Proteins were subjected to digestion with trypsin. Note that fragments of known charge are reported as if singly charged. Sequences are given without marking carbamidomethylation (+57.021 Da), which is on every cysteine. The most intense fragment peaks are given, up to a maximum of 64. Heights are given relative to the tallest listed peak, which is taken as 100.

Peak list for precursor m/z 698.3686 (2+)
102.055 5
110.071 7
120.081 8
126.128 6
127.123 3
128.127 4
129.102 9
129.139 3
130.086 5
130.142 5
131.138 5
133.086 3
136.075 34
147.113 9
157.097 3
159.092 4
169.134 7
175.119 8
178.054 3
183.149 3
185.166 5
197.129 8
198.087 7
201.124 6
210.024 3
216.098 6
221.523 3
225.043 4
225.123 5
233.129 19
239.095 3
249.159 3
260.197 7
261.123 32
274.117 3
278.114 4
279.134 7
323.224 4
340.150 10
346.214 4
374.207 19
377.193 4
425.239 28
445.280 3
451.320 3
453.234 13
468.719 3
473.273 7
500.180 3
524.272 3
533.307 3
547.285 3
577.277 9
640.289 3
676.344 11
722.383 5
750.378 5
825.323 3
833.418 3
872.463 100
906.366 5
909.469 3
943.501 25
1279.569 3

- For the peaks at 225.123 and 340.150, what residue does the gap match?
  The gap is 115.027, which matches aspartate (D), residue mass 115.027.

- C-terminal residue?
  That is arginine (R).

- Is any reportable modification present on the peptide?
  Yes. Mods: cyclisation to pyroglutamate on the N-terminus.

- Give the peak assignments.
  102.055: immonium E
175.119: y(1)
197.129: a(2)
225.123: b(2)
340.150: b(3)
377.193: y(3)
425.239: a(4)
453.234: b(4)
524.272: b(5)
577.277: y(5)
676.344: y(6)
872.463: y(8)
943.501: y(9)

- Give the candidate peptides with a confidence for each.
  [-17.0265]-QLDIAPVVAEAMR
Confidence: 99%
Next best: none found

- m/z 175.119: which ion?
  The annotation at m/z 175.119 is y(1), which stands for the last residue (R), charge 1+.

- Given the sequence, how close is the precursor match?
  Theoretical m/z = 698.3687, thus error = -0.1 ppm.

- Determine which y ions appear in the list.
  y1, y3, y5, y6, y8 and y9.